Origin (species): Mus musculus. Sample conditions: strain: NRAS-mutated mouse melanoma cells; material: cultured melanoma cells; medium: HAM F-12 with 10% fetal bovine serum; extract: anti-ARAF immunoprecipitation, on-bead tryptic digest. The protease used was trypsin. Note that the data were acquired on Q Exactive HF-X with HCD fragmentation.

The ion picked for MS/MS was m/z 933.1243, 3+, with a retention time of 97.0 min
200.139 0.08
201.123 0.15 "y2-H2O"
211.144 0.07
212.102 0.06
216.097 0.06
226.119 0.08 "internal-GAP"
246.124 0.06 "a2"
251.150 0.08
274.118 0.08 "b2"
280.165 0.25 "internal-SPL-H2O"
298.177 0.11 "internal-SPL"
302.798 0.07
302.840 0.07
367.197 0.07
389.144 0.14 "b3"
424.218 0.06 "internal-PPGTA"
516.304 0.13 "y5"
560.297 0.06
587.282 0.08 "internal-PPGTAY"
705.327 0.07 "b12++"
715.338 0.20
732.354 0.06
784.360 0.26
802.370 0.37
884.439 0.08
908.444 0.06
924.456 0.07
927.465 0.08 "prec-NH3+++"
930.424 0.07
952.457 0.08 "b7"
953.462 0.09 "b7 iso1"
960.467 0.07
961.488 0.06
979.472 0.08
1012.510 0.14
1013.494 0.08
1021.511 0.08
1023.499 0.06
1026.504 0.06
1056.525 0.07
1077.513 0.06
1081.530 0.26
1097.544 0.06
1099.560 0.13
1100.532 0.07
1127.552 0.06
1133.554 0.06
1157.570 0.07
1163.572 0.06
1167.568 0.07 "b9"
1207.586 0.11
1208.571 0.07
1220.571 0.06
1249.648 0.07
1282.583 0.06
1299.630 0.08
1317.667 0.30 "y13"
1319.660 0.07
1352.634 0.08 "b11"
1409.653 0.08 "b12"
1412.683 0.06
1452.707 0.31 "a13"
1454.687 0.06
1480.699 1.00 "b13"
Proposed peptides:
1. SWDIFFRNTNAGAPPGTAYQSPLSLS (very likely, 90%)
Calculated monoisotopic mass: 2796.3507 Da
Precursor error: +0.1 ppm
Matched intensity: 46%
Backbone bonds with an ion: 8 of 25
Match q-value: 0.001
From protein: 2-oxoglutarate dehydrogenase complex component E1 (Ogdh, Q60597)
Residues: 75-100
Organism: Mus musculus
Precursor neutral mass: 2796.351 Da
Peptide ends: one end was not made by the enzyme